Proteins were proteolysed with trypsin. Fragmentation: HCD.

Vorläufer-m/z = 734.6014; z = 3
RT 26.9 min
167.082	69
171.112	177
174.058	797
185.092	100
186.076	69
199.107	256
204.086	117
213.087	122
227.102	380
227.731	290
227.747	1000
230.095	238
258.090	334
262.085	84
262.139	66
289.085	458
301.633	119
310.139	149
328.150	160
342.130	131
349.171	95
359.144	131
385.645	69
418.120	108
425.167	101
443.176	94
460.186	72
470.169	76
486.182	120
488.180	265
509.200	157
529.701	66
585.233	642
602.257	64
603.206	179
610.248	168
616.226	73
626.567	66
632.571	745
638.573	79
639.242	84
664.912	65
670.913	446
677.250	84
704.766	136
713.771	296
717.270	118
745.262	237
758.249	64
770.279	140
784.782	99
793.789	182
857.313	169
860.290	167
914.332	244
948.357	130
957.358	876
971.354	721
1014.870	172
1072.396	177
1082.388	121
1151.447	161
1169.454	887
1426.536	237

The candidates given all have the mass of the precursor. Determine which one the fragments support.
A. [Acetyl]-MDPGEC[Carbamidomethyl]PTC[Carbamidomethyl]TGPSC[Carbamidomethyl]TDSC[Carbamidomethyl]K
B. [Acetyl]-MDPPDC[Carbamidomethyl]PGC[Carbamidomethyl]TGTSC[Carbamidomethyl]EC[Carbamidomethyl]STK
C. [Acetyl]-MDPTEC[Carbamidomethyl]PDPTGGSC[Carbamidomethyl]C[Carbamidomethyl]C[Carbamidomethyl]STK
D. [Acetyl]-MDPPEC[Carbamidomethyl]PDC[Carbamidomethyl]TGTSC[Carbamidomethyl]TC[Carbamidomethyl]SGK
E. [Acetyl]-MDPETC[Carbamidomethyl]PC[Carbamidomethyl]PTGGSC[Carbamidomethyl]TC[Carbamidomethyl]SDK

[Acetyl]-MDPETC[Carbamidomethyl]PC[Carbamidomethyl]PTGGSC[Carbamidomethyl]TC[Carbamidomethyl]SDK, choice E. Matched b and y ion counts: 9 for A, 5 for B, 8 for C, 4 for D and 21 for E.

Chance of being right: 99%
Peak assignments: internal PT-CO = 171.112, b1 = 174.058, internal DP-CO = 185.092, internal PT = 199.107, internal DP = 213.087, internal PE = 227.102, internal C[Carbamidomethyl]P-CO = 230.095, internal C[Carbamidomethyl]P = 258.090, internal TC[Carbamidomethyl] = 262.085, y2 = 262.139, b2 = 289.085, internal PET-H2O = 310.139, internal PET = 328.150, internal DPE = 342.130, y3 = 349.171, y6²⁺ = 385.645, internal C[Carbamidomethyl]PC[Carbamidomethyl] = 418.120, internal DPET = 443.176, y9²⁺ = 486.182, internal PETC[Carbamidomethyl] = 488.180, y4 = 509.200, y11²⁺ = 585.233, y5 = 610.248, b5 = 616.226, y17³⁺ = 638.573, y13-H2O²⁺ = 704.766, y13²⁺ = 713.771, internal PETC[Carbamidomethyl]PC[Carbamidomethyl] = 745.262, b6-H2O = 758.249, y6 = 770.279, y14-H2O²⁺ = 784.782, y14²⁺ = 793.789, y7 = 857.313, y8 = 914.332, y17-H2O²⁺ = 948.357, y17²⁺ = 957.358, y9 = 971.354, y18²⁺ = 1014.870, y10 = 1072.396, y11-H2O = 1151.447, y11 = 1169.454, y13 = 1426.536